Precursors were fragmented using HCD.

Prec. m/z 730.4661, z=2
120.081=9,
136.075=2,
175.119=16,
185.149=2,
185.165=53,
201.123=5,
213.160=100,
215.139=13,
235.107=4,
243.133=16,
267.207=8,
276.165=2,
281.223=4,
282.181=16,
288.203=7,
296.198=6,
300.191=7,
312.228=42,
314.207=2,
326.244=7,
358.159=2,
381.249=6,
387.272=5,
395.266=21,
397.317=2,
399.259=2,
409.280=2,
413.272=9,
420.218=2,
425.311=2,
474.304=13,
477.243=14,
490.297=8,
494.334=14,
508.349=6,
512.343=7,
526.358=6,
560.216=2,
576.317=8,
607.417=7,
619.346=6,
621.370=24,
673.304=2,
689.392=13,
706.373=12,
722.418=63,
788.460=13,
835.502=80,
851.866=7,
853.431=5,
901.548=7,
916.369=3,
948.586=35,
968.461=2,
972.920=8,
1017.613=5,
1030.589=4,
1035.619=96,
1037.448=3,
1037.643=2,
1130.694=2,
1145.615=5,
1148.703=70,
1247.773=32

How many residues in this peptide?
A total of 13 residues.

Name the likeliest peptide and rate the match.
VLVLSLITFSVLR, 0.99

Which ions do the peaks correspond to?
imm F: 120.08
y1+: 175.12
a2+: 185.17
int LS: 201.12
b2+: 213.16
int IT: 215.14
int FS: 235.11
int VLS-H2O: 282.18
y2+: 288.20
int LSL-H2O: 296.20
int VLS: 300.19
b3+: 312.23
int LSL: 314.21
int LVL: 326.24
y3+: 387.27
a4+: 397.32
int LVLS: 413.27
b4+: 425.31
y4+: 474.30
b5-H2O+: 494.33
b5+: 512.34
b6-H2O+: 607.42
y5+: 621.37
y6+: 722.42
y7+: 835.50
y8+: 948.59
y9-H2O+: 1017.61
y9+: 1035.62
y10-H2O+: 1130.69
y10+: 1148.70
y11+: 1247.77

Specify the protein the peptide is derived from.
Beta-1,3-galactosyl-O-glycosyl-glycoprotein beta-1,6-N-acetylglucosaminyltransferase (GCNT1, Q02742), residues 21 to 33.

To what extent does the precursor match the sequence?
By calculation the m/z is 730.4660, which means an error of +0.2 ppm.

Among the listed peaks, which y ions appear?
y1, y2, y3, y4, y5, y6, y7, y8, y9, y10 and y11.

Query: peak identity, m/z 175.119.
The ion y1+ gives the peak at m/z 175.119; it corresponds to the last residue (R), charge 1+.